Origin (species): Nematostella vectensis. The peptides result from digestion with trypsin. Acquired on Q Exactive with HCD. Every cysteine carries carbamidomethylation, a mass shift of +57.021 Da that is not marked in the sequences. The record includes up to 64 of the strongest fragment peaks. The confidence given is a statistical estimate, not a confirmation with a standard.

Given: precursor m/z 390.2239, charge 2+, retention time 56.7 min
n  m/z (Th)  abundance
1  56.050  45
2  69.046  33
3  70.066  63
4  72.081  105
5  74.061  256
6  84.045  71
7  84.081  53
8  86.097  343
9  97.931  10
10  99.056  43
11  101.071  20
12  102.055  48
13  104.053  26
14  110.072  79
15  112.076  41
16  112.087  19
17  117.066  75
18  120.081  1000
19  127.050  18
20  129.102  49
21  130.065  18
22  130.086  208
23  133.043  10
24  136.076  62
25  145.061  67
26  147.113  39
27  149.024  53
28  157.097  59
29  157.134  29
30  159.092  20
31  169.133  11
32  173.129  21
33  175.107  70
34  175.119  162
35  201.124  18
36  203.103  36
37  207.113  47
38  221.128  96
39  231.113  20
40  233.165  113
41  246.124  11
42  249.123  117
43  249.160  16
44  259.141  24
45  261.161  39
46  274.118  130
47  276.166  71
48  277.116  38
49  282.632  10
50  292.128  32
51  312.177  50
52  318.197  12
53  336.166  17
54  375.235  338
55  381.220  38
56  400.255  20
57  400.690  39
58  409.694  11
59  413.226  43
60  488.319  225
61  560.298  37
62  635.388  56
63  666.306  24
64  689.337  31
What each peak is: 175.119 (y1), 276.166 (y2), 375.235 (y3), 488.319 (y4), 635.388 (y5), 318.197 (y5 2+), 145.061 (b2), 292.128 (b3), 259.141 (y2-NH3), 127.050 (b2-H2O), 274.118 (b3-H2O), 117.066 (a2), 381.220 (parent-H2O 2+), 173.129 (int. VT-CO), 201.124 (int. VT), 233.165 (int. FL-CO), 261.161 (int. FL), 72.081 (immonium V), 74.061 (immonium T), 86.097 (immonium L/I), 112.087 (immonium R-NH3), 120.081 (immonium F)
Possible sequences:
#1 GSFLVTR	very high, 99%
Modifications: none
Chemical formula: C35H58N10O10
Calculated monoisotopic mass: 778.4337 Da
Share of listed intensity explained: 63%
Backbone bonds with an ion: 5 of 6
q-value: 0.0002
Residues whose order the peaks leave open: G1-S2